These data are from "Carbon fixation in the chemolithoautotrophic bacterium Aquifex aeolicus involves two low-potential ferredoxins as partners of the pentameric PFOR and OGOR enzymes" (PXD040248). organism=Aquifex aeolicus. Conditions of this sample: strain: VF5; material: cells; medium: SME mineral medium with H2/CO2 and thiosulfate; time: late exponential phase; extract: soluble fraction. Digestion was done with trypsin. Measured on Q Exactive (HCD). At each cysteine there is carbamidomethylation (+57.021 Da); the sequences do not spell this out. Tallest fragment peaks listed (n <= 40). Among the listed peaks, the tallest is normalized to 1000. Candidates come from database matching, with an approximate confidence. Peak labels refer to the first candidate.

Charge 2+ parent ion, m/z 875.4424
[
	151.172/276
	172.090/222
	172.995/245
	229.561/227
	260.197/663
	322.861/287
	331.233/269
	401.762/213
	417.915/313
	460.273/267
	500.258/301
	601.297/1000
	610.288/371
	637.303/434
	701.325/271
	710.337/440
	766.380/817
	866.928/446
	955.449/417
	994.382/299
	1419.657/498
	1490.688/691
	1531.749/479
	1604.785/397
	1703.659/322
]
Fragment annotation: 601.297 [b5+]; 1490.688 [b13+]; 260.197 [y2+]; 1419.657 [b12+]; 866.928 [parent-NH3++]; 710.337 [b12++]; 637.303 [b11-NH3++]; 955.449 [b8+]; 610.288 [b10++]; 500.258 [b4+]; 701.325 [b12-H2O++]; 331.233 [y3+]; 460.273 [y4+]
Best match: RQSQTPQEYTAEAIK
Assignment confidence: 99%
PTMs: none | Chemical formula: C74H120N22O27 | Calculated mass: 1748.8693 Da | Precursor error: +0.5 ppm | Bonds covered: 7 of 14 | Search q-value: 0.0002 | Protein match: Type 2 topoisomerase subunit B (gyrB, O67137) | Protein positions: 4-18 | Taxon: Aquifex aeolicus | Precursor neutral mass: 1748.870 Da